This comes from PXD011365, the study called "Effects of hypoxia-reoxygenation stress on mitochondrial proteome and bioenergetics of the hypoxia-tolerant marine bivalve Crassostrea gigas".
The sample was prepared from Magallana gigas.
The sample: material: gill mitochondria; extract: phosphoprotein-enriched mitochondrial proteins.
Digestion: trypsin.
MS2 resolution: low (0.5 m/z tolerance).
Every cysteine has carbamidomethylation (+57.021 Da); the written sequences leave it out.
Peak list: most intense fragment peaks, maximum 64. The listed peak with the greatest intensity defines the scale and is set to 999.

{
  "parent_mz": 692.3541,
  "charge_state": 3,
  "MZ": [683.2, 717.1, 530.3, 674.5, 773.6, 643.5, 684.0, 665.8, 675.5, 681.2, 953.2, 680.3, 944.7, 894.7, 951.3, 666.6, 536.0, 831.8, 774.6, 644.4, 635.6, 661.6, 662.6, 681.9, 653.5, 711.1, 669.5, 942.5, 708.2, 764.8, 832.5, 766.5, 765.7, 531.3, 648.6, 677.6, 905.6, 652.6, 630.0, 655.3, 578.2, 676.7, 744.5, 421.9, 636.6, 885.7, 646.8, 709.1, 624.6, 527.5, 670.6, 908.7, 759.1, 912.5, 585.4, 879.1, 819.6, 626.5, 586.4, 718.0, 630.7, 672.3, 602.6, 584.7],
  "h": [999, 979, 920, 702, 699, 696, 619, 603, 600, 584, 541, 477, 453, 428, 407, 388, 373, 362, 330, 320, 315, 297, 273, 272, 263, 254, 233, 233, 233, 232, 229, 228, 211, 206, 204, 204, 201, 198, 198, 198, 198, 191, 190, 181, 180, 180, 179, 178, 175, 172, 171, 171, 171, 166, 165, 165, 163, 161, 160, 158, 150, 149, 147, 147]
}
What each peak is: {"530.3": "y4", "531.3": "y4 iso1", "643.5": "y5", "644.4": "y5 iso1", "646.8": "y10²⁺", "655.3": "b6", "711.1": "y11²⁺", "717.1": "b12²⁺", "773.6": "b13²⁺", "831.8": "y13²⁺", "894.7": "b15²⁺", "912.5": "b8", "951.3": "b16²⁺", "953.2": "y15²⁺"}
Call: AVNELQKEYDNQINQIR
Confidence in the match: almost certain
PTMs: none; Chemical formula: C88H143N27O31; Theoretical neutral mass: 2074.0443 Da; Precursor error: -1.9 ppm; Intensity explained: 31%; Backbone bonds with an ion: 9 of 16; Measured neutral mass: 2074.040 Da